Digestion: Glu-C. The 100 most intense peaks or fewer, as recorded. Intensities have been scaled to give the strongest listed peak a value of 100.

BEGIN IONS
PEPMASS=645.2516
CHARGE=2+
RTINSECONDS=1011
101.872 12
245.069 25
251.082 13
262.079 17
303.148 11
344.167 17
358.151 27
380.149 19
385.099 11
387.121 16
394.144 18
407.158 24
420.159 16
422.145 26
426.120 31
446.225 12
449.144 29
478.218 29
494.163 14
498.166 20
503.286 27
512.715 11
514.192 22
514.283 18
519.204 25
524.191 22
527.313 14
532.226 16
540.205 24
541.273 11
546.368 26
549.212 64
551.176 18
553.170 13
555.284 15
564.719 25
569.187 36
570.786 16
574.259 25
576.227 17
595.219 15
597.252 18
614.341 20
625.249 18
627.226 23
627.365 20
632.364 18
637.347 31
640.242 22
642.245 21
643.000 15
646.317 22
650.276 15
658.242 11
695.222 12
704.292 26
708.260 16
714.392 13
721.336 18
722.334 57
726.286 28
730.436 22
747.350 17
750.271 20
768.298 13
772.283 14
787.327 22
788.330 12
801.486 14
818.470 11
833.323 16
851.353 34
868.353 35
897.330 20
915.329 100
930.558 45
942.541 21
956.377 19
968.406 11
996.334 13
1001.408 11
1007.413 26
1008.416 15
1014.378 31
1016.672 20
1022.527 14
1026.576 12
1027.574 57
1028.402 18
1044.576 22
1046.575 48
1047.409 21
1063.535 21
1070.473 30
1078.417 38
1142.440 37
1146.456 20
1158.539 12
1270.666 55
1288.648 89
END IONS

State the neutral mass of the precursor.
From (m/z − 1.00728) × 2 we get 1288.489 Da.

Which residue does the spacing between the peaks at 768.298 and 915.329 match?
The match is methionine (M) with oxidation: gap 147.031, residue mass 147.035.

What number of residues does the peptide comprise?
10 residues.

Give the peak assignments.
650.276: y5, 868.353: y7 +M(+15.99)A, 1146.456: y9 +DY, 569.187: b4, 768.298: b6 +AQ, 915.329: b7 +M(+15.99), 1028.402: b8 +L, 1142.440: b9 +N, 704.292: y6-NH3, 1014.378: y8-NH3, 551.176: b4-H2O, 576.227: b5-CH4SO, 750.271: b6-H2O

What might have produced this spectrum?
(+42.01)-TDYM(+15.99)AQM(+15.99)LNE
Probability: 0.95

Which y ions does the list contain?
y5, y7 and y9.

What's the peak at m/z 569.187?
Identity of m/z 569.187: b4 - the first 4 residues (TDYM), charge 1+.

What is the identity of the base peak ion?
Ion b7 is the peak at m/z 915.329: the first 7 residues (TDYMAQM), charge 1+.